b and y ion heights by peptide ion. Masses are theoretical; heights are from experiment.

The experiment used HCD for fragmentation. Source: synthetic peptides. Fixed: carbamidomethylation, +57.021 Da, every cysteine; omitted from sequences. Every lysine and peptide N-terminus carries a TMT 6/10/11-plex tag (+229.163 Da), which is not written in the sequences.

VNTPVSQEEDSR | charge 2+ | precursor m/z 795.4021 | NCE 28
[175.119,0.060] [y1]
[262.151,1.000] [y2]
[329.239,0.230] [b1]
[377.178,0.070] [y3]
[443.282,0.110] [b2]
[506.221,0.070] [y4]
[544.329,0.180] [b3]
[635.263,0.020] [y5]
[740.450,0.090] [b5]
[763.322,0.010] [y6]
[827.482,0.030] [b6]
[850.354,0.020] [y7]
[955.541,0.020] [b7]
[1046.475,0.100] [y9]
[1084.584,0.030] [b8]
[1147.523,0.030] [y10]
[1261.566,0.080] [y11]
[1328.653,0.170] [b10]

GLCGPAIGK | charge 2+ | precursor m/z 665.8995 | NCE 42
[287.192,1.000] [b1]
[357.739,0.020] [y5++]
[376.276,0.430] [y1]
[400.276,0.550] [b2]
[433.297,0.880] [y2]
[546.381,0.280] [y3]
[560.306,0.370] [b3]
[617.328,0.290] [b4]
[617.418,0.050] [y4]
[714.471,0.210] [y5]
[771.493,0.260] [y6]
[785.418,0.400] [b6]
[898.502,0.200] [b7]
[931.523,0.130] [y7]
[955.523,0.050] [b8]
[1044.607,0.030] [y8]

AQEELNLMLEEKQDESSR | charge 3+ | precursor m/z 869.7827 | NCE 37
[175.119,0.360] [y1]
[262.151,0.090] [y2]
[301.207,0.540] [b1]
[349.183,0.390] [y3]
[429.266,0.350] [b2]
[478.226,1.000] [y4]
[539.788,0.300] [y7++]
[558.308,0.370] [b3]
[593.253,0.140] [y5]
[604.309,0.270] [y8++]
[668.831,0.070] [y9++]
[687.351,0.660] [b4]
[721.311,0.100] [y6]
[725.373,0.100] [y10++]
[790.893,0.090] [y11++]
[800.435,0.400] [b5]
[847.435,0.080] [y12++]
[904.456,0.090] [y13++]
[914.478,0.700] [b6]
[944.018,0.080] [b12++]
[960.999,0.090] [y14++]
[1025.520,0.090] [y15++]
[1027.562,0.290] [b7]
[1065.561,0.220] [b14++]
[1078.569,0.080] [y7]
[1090.041,0.070] [y16++]
[1130.083,0.030] [b15++]
[1154.070,0.080] [y17++]
[1158.603,0.160] [b8]
[1207.612,0.090] [y8]
[1217.115,0.180] [b17++]
[1271.687,0.040] [b9]
[1336.654,0.080] [y9]
[1449.738,0.080] [y10]

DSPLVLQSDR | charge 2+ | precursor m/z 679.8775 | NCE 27
[175.119,1.000] [y1]
[290.146,0.020] [y2]
[345.197,0.500] [b1]
[377.178,0.060] [y3]
[432.229,0.330] [b2]
[505.237,0.050] [y4]
[529.282,0.010] [b3]
[618.321,0.080] [y5]
[642.366,0.200] [b4]
[717.389,0.040] [y6]
[741.434,0.360] [b5]
[854.518,0.150] [b6]
[927.526,0.200] [y8]
[982.577,0.100] [b7]
[1014.558,0.230] [y9]
[1069.609,0.020] [b8]
[1184.636,0.260] [b9]

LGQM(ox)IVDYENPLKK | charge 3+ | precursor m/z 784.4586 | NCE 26
[343.254,0.140] [b1]
[367.270,0.030] [y2++]
[376.276,0.180] [y1]
[400.276,0.030] [b2]
[472.339,0.470] [y4++]
[528.334,0.060] [b3]
[529.360,0.430] [y5++]
[593.882,0.060] [y6++]
[675.413,1.000] [y7++]
[732.927,0.070] [y8++]
[782.461,0.060] [y9++]
[788.454,0.040] [b5]
[839.003,0.050] [y10++]
[846.618,0.020] [y3]
[887.522,0.050] [b6]
[912.521,0.040] [y11++]
[943.670,0.100] [y4]
[976.550,0.010] [y12++]
[988.550,0.090] [b13++]
[1002.549,0.260] [b7]
[1005.061,0.110] [y13++]
[1057.713,0.040] [y5]
[1165.612,0.010] [b8]
[1186.756,0.010] [y6]
[1294.655,0.070] [b9]
[1408.698,0.060] [b10]